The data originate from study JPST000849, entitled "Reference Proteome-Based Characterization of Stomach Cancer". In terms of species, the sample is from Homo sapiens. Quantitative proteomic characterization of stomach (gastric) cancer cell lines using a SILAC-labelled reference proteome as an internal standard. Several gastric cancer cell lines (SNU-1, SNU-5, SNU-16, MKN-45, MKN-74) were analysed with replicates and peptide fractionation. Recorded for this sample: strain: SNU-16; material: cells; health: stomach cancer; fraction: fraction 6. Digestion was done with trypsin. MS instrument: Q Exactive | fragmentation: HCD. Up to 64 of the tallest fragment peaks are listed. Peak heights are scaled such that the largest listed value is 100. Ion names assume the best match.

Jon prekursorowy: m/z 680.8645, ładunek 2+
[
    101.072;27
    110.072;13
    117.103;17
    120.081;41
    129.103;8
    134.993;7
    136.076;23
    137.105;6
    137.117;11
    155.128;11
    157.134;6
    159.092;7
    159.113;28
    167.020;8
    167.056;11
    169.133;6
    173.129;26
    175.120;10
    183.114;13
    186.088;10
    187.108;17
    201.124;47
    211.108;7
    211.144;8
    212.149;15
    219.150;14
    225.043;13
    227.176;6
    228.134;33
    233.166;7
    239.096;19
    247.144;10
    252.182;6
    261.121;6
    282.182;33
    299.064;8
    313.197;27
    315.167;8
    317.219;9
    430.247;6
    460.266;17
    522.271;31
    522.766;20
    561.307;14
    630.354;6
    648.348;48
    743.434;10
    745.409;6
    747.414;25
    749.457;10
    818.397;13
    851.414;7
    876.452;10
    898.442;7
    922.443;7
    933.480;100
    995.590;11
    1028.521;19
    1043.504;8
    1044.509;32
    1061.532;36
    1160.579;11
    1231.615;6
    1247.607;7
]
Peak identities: imm Q (101.072); imm F (120.081); y1-H2O (137.117); y1 (155.128); SV-CO internal (159.113); a2 (173.129); b2-H2O (183.114); QG internal (186.088); SV internal (187.108); b2 (201.124); y2 (212.149); VQ internal (228.134); b3-H2O (282.182); y3 (313.197); SVQ internal (315.167); y4 (460.266); y10-H2O^2 (522.271); y5 (561.307); y6 (648.348); y7 (747.414); y8 (876.452); y9 (933.480); y10-NH3 (1044.509); y10 (1061.532)
Best hit: LSVQGEVSTFTGK[Label:13C(6)15N(2)]
Estimated confidence: 99%
Not ruled out: -
Modifications: a heavy SILAC label on K13 | Precursor error: +1.4 ppm | Backbone bonds with an ion: 11 of 12 | Observed mass: 1359.714 Da